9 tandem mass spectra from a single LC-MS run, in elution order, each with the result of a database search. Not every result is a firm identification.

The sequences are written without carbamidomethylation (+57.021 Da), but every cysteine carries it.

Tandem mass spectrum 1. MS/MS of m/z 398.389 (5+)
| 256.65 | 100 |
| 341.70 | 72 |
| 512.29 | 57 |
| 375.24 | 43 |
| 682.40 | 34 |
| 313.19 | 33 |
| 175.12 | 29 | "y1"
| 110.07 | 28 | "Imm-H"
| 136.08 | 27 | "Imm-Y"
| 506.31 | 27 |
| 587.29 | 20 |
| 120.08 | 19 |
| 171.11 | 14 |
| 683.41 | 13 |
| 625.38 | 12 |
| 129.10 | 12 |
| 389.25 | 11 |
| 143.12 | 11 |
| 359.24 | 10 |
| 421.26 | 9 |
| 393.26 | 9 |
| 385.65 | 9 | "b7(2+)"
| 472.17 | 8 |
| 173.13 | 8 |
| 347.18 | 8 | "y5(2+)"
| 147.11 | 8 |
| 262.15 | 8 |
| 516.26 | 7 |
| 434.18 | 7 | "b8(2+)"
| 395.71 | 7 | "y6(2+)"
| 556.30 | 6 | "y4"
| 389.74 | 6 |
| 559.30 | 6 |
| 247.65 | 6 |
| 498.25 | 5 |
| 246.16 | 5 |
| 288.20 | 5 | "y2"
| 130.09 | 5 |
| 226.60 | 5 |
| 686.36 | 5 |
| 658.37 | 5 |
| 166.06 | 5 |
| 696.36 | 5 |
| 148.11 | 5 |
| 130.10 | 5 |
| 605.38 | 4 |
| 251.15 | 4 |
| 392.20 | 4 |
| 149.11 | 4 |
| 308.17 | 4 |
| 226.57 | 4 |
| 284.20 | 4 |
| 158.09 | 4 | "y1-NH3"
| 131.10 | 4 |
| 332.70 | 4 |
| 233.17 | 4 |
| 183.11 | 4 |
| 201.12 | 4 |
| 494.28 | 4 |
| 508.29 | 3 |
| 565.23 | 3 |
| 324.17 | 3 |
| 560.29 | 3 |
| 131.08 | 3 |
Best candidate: GHHHGEDPPAYPHMHIR
Confidence: probable, 90%
Next best: none found
Modified residues: none; Intensity explained: 16%

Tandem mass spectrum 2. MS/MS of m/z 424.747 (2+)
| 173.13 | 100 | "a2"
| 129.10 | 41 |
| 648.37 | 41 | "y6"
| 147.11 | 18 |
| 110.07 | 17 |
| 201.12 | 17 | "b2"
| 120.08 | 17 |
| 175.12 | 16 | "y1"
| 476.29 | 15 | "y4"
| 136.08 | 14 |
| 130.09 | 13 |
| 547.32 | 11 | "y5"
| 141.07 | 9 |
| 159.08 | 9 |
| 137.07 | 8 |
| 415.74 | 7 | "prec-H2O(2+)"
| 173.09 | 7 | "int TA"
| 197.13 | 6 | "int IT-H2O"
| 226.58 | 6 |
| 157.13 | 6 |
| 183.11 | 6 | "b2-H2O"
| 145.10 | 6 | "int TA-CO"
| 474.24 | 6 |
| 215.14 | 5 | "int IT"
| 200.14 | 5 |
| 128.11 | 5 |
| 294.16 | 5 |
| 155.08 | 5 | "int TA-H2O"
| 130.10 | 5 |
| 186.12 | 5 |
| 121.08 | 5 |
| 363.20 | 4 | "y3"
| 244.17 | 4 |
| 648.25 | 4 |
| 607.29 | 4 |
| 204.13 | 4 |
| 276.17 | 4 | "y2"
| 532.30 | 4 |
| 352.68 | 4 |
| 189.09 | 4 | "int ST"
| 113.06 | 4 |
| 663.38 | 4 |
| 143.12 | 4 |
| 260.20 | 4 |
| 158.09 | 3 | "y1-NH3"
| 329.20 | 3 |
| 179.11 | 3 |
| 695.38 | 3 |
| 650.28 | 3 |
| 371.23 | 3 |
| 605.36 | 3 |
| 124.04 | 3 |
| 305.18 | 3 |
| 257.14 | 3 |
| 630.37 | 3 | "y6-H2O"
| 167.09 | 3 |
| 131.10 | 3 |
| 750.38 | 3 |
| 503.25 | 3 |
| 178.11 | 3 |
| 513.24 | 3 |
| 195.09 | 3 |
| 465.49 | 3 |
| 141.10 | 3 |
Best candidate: SITAISTR
Confidence: confident, 99%
Next best: none found
Modified residues: none; Intensity explained: 48%

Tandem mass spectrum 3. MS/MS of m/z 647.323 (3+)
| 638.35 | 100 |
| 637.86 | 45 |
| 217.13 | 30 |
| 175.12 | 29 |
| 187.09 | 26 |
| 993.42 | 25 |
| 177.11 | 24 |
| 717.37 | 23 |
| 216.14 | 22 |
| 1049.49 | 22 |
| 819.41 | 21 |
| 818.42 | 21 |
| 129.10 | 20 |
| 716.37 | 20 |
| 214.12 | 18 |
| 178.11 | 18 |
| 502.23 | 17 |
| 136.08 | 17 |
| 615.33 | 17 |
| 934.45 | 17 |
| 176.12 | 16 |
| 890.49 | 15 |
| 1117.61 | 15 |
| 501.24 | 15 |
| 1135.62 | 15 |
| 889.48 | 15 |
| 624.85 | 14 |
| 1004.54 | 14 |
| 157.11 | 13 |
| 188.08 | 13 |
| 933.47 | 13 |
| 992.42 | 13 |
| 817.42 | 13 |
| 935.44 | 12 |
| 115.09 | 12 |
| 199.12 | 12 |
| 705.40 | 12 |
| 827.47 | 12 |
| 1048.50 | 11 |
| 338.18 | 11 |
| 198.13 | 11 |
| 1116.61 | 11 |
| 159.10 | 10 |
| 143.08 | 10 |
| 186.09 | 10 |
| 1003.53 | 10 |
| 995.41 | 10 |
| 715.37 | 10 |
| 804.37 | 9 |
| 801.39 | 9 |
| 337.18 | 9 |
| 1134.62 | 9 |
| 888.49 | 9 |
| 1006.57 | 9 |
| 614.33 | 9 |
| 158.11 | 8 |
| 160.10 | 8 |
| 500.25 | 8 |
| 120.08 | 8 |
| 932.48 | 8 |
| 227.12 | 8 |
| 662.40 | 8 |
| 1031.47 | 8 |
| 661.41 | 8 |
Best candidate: no confident match

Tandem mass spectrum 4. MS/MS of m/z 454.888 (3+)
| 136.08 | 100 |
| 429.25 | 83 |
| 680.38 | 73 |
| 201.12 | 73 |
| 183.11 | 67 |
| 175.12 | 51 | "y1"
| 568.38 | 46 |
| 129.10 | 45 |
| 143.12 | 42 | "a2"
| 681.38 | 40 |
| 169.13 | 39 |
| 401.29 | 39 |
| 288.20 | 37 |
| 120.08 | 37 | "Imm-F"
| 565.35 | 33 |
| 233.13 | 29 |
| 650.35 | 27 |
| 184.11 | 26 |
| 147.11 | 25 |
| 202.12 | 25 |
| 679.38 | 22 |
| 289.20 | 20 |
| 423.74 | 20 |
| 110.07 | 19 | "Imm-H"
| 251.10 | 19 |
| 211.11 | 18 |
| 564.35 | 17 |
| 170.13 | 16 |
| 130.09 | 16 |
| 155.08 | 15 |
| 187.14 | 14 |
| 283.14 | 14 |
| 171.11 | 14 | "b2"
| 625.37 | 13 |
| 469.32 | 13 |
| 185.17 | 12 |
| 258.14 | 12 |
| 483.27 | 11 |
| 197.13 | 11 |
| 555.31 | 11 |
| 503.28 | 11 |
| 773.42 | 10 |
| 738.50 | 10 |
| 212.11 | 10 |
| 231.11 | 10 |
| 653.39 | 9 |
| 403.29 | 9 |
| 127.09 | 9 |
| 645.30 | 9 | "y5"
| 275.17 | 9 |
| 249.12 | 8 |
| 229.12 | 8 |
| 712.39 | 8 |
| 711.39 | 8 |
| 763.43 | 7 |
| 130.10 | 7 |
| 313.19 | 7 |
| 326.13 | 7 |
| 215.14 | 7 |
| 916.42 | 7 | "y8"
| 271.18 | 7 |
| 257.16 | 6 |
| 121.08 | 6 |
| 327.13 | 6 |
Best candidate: AVEFDGVEFHGR
Confidence: probable, 90%
Next best: none found
Modified residues: none; Intensity explained: 12%

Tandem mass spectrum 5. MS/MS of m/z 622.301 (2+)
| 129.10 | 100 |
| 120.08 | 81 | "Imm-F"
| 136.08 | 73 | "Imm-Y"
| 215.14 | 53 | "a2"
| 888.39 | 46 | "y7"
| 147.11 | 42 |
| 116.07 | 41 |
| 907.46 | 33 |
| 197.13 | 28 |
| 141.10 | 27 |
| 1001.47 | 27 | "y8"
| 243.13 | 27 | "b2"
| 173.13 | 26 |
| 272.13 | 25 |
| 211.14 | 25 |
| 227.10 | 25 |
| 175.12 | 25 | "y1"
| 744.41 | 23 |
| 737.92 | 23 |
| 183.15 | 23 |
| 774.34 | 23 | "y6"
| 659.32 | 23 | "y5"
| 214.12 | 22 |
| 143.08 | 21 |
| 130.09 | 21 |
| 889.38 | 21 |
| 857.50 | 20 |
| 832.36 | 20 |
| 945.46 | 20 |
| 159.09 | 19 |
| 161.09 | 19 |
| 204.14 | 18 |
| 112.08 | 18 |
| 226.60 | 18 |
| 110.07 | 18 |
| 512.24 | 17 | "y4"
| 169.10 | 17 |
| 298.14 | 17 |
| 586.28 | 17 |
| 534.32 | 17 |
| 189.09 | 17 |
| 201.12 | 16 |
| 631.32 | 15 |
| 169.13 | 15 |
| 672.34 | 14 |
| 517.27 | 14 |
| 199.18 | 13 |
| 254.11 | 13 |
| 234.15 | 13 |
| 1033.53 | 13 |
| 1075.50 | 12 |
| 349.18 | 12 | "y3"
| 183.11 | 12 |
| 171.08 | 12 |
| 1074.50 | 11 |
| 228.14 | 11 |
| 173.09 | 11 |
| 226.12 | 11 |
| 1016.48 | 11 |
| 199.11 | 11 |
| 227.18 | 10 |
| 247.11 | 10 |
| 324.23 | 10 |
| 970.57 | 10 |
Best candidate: ELINDFYSSR
Confidence: confident, 99%
Next best: none found
Modified residues: none; Intensity explained: 28%; Protein match: COP9 signalosome complex subunit 1 (CSN1, P45432); Position in protein: 297-306

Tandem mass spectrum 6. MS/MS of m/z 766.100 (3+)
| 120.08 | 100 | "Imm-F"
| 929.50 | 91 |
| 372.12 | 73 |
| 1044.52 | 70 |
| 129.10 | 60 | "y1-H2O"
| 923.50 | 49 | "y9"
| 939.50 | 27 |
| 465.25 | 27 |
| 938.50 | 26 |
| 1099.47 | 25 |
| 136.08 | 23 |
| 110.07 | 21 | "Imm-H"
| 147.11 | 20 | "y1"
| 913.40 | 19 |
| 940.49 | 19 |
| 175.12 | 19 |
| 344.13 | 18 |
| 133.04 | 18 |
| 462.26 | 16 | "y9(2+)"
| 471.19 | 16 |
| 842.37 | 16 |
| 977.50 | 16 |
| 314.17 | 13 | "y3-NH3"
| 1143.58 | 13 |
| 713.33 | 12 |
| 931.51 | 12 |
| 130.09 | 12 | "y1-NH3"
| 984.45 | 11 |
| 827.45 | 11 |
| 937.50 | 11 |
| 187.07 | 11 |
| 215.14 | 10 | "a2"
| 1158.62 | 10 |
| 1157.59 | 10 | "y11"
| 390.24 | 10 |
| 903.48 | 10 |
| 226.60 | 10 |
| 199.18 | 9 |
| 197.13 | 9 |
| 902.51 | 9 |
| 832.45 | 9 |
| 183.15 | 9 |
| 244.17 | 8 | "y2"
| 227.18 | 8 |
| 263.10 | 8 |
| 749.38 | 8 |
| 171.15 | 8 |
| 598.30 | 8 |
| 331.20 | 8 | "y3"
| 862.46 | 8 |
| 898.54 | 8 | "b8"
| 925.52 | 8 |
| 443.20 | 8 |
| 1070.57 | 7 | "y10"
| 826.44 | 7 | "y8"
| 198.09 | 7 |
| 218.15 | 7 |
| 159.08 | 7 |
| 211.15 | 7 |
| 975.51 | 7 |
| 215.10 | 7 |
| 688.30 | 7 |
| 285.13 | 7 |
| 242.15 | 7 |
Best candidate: ELKPLLGFLQSFPSASHISPK
Confidence: probable, 90%
Next best: none found
Modified residues: none; Intensity explained: 31%

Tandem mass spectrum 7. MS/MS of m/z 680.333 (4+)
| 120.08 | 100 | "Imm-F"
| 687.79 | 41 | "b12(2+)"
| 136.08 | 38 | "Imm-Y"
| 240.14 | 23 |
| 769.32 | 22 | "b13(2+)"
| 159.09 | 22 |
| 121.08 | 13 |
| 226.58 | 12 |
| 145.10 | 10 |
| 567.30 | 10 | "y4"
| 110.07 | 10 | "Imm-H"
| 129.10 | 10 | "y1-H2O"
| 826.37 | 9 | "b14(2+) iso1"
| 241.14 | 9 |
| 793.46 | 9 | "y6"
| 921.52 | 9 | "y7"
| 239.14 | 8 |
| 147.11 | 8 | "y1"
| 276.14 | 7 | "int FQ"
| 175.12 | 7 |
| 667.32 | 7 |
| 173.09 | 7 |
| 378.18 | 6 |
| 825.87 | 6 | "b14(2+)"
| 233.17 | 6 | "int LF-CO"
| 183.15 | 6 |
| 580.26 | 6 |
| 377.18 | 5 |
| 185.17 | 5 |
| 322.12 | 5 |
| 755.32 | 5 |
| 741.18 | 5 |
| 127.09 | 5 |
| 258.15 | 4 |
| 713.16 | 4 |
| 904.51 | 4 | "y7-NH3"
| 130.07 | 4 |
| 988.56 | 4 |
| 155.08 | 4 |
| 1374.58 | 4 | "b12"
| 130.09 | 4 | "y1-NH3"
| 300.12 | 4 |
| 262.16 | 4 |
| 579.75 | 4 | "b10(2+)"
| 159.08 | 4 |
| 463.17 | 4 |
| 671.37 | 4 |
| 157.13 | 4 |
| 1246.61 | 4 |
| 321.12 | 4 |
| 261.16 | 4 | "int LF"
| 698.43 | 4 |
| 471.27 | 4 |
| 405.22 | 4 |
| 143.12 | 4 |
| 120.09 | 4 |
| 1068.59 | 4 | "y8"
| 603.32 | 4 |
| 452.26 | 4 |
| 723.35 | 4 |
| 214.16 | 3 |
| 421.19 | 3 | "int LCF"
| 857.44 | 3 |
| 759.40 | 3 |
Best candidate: SEHGNRFDTNTDYLFQLLCFLK
Confidence: probable, 90%
Next best: none found
Modified residues: only the fixed ones; Intensity explained: 55%; Protein match: NADH dehydrogenase [ubiquinone] iron-sulfur protein 3 (NAD9, Q95748); Position in protein: 25-46

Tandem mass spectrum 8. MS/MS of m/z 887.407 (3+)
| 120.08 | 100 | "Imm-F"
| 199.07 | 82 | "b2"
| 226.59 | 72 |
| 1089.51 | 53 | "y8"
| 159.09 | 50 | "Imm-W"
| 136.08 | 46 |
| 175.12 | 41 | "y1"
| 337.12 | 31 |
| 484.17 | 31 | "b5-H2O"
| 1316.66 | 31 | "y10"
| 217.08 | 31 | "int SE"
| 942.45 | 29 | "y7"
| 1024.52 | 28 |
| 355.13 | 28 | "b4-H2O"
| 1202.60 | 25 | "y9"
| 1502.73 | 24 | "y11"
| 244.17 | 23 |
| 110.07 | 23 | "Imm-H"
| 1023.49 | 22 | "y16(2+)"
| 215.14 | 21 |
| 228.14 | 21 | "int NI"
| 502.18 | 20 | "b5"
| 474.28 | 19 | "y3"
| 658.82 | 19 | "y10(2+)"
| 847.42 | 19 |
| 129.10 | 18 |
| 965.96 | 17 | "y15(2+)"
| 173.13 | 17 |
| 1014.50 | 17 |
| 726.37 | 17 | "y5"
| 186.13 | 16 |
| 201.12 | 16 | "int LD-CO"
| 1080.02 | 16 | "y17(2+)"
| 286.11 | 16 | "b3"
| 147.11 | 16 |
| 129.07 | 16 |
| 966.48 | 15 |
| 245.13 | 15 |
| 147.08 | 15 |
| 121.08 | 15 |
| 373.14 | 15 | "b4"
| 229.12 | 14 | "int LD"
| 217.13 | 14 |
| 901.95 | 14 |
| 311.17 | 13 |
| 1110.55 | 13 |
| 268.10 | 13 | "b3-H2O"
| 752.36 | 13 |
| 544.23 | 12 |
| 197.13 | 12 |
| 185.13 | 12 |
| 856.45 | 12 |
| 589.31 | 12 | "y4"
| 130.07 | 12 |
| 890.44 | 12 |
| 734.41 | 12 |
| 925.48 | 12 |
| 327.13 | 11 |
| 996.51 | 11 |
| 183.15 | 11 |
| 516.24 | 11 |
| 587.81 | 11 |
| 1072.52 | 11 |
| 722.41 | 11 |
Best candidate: [Gln->pyro-Glu]-QSSSELDEGELWNIFSEHDWIR
Confidence: confident, 99%
Next best: none found
Modified residues: cyclisation to pyroglutamate on the N-terminus; Intensity explained: 55%; Protein match: (thale cress) hypothetical protein (AXX17_At2g40170, A0A178VTI1); Position in protein: 87-108

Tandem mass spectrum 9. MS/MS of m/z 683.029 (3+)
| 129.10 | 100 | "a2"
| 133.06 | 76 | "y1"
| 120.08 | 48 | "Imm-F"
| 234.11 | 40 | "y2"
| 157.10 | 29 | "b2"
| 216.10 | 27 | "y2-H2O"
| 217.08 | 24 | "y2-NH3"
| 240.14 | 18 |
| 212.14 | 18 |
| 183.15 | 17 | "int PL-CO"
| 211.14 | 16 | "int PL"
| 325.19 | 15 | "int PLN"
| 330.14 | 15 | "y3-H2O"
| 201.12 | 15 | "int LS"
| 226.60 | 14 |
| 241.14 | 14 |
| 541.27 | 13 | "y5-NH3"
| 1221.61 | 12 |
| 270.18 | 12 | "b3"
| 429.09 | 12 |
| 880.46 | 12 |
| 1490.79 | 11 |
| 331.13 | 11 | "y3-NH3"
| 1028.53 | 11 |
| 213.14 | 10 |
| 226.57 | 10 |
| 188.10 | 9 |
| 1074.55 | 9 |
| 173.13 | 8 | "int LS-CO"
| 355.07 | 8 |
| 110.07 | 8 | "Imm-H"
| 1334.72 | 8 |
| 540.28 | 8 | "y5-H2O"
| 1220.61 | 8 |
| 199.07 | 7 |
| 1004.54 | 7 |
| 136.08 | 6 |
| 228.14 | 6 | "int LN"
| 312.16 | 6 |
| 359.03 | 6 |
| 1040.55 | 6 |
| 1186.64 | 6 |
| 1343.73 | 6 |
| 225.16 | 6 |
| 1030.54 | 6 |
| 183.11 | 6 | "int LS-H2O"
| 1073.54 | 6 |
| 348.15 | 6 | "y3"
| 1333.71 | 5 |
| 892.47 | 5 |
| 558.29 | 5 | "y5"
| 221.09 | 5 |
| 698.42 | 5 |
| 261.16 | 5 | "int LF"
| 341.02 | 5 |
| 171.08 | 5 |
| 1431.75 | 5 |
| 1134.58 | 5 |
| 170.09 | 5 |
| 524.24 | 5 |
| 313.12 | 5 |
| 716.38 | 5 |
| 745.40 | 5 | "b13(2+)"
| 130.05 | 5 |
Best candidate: GVLSELFQLHAFFPLNTN
Confidence: probable, 90%
Next best: none found
Modified residues: none; Intensity explained: 62%; Protein match: Acetyl-coenzyme A carboxylase carboxyl transferase subunit beta, chloroplastic (accD, P56765); Position in protein: 471-488

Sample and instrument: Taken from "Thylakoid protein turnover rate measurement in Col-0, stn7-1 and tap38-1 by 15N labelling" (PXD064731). Species sampled: Arabidopsis thaliana. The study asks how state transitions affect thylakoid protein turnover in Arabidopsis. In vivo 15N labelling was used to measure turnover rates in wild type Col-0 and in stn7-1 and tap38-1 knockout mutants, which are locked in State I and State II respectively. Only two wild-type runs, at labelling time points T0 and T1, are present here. Recorded for this sample: strain: Col-0; genotype: wild type; treatment: 15N metabolic labelling. Proteins were digested with trypsin. Instrument and fragmentation method: Orbitrap Exploris 240, HCD.